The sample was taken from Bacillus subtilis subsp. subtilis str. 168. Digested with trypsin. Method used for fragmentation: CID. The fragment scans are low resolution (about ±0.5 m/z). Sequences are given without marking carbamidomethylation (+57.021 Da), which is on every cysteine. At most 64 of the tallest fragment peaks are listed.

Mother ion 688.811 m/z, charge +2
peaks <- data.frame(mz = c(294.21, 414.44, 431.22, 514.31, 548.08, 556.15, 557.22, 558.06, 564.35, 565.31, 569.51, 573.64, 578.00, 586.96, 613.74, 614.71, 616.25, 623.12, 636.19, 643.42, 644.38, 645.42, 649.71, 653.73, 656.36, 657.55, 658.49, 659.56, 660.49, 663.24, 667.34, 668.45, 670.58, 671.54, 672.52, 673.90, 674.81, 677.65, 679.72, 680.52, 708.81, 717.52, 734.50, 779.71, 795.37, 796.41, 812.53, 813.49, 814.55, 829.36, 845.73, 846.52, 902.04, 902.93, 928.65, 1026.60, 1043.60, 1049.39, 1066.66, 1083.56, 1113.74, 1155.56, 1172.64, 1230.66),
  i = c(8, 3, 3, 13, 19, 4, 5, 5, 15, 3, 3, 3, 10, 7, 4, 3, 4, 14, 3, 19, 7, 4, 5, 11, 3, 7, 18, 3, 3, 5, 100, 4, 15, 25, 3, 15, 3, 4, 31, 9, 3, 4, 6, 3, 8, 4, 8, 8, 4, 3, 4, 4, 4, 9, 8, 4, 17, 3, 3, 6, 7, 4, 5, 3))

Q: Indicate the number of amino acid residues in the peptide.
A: 11 residues.

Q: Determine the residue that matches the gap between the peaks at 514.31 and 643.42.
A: The residue matching the gap of 129.11 is glutamate (E), residue mass 129.04.

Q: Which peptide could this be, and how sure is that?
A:
1) GFEDNK[Carbamyl]EGYFK	90%

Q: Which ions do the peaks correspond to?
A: 679.72 is precursor-H2O++, 643.42 is y5+, 1043.60 is y8+, 514.31 is y4+, 578.00 is y9-H2O++, 928.65 is y7+, 294.21 is y2+, 586.96 is y9++, 644.38 is y5+ iso1, 1083.56 is b9+, 734.50 is b6+, 1172.64 is y9+, 1155.56 is y9-NH3+, 1026.60 is y8-NH3+, 660.49 is y10++, 1230.66 is b10+, 431.22 is b4-H2O+

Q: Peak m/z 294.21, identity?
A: The peak at m/z 294.21 comes from y2+, that is, the last 2 residues (FK), charge 1+.

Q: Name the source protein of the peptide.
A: Oligopeptide-binding protein OppA (oppA, P24141), residues 352 to 362.

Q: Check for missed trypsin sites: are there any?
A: There are none.